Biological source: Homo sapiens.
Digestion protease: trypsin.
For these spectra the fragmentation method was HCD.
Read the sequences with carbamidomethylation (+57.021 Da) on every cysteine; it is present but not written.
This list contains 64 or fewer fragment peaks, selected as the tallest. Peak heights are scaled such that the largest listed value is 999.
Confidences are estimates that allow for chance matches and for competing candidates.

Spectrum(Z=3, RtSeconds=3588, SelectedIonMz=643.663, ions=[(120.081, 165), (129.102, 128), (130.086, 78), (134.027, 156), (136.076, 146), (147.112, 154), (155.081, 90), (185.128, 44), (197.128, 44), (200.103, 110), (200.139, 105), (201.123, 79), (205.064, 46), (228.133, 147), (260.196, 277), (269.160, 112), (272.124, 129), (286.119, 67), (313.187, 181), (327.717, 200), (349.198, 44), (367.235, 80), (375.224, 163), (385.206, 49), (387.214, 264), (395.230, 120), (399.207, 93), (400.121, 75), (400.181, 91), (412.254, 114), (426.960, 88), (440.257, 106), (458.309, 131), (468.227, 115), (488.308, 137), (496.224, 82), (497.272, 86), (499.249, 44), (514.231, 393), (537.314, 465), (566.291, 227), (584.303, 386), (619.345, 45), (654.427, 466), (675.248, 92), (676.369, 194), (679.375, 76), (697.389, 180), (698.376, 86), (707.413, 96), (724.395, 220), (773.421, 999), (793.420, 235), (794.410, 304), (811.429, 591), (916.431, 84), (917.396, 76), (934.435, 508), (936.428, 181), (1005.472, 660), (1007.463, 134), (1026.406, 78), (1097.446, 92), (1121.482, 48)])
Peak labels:
147.112,y1 +K
260.196,y2 +L
375.224,y3 +D
488.308,y4 +L
619.345,y5 +M
676.369,y6 +G
773.421,y7 +P
387.214,y7^2
200.103,b2 +QA
313.187,b3 +I
412.254,b4 +V
584.303,b6 +GD
697.389,b7 +I
129.102,y1-H2O
130.086,y1-NH3
916.431,y8-NH3
395.230,b4-NH3
566.291,b6-H2O
679.375,b7-H2O
794.410,b8-H2O
272.124,int(VGD)
286.119,int(PGM)
385.206,int(IVGD)
399.207,int(PGML)
514.231,int(PGMLD)
Possible sequences:
1) QAIVGDIN(+0.98)IACPGMLDLK	65%
2) QAIVGDINIACPGMLDLK via the M+1 peak	35%
The extra dalton could be deamidation or an isotope peak.
Protein match: Acyl-CoA-binding domain-containing protein 7 (ACBD7, Q8N6N7)
Location: 35-52
Protein's organism: Homo sapiens